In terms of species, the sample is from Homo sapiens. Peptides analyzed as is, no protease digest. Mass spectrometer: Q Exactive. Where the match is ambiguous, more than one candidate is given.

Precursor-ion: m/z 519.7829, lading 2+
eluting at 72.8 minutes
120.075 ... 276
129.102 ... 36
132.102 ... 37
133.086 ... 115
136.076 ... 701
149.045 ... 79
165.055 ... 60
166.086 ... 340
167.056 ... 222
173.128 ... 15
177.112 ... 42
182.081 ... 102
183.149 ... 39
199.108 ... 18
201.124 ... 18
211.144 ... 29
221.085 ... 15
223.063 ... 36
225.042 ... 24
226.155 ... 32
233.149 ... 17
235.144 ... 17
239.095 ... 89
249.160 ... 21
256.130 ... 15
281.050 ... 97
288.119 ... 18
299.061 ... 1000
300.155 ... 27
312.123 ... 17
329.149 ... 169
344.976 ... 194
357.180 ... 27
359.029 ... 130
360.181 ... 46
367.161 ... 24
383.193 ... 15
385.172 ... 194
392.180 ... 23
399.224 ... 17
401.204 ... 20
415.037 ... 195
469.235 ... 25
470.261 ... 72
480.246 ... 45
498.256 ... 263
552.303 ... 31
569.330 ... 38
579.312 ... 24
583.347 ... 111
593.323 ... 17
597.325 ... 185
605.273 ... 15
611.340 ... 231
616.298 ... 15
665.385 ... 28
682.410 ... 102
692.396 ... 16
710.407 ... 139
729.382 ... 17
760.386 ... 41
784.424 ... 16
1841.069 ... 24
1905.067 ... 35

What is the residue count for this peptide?
Residues: 9.

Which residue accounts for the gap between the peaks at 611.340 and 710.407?
The gap is 99.067, which matches valine (V), residue mass 99.068.

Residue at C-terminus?
Phenylalanine (F).

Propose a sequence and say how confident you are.
LPTGEIVYF (99%)

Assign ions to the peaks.
136.08	Y immonium
166.09	y1
183.15	a2
211.14	b2
256.13	int PTG
288.12	int TGE
300.16	int GEI
329.15	y2
385.17	int PTGE
399.22	int GEIV
401.20	int TGEI
470.26	a5
480.25	b5-H2O
498.26	b5
583.35	a6
597.33	int PTGEIV
611.34	b6
682.41	a7
692.40	b7-H2O
710.41	b7